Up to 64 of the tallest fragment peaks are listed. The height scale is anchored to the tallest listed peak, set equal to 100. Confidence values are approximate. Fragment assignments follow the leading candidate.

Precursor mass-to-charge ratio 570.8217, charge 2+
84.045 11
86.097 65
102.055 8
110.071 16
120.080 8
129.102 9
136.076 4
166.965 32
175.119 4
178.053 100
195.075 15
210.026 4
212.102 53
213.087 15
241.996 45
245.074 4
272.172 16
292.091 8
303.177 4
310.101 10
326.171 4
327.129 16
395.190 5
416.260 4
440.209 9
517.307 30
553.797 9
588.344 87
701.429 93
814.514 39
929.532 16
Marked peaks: imm. L/I = 86.097; y1 = 175.119; b2-NH3 = 195.075; b2 = 212.102; PD internal = 213.087; y3 = 303.177; b3-NH3 = 310.101; PDI internal = 326.171; b3 = 327.129; y4 = 416.260; b4 = 440.209; y5 = 517.307; y6 = 588.344; y7 = 701.429; y8 = 814.514; y9 = 929.532
Ranked matches:
* NPDILATIAGR	0.99
Modified residues: none
Elemental formula: C49H85N15O16
Mass error: -0.9 ppm
Bond coverage: 8 of 10
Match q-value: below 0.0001
From protein: Coenzyme A biosynthesis bifunctional protein CoaBC (dfp, Q88C96)
Organism: Pseudomonas putida
Stretches of unproven order: N1-P2, A9-G10

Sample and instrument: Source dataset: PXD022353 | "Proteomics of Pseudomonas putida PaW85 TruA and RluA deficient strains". Organism(s): Pseudomonas putida KT2440. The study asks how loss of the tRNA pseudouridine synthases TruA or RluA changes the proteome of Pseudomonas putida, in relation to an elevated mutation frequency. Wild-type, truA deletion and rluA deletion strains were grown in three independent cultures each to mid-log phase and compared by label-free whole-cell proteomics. Protease: trypsin. Run on LTQ Orbitrap XL.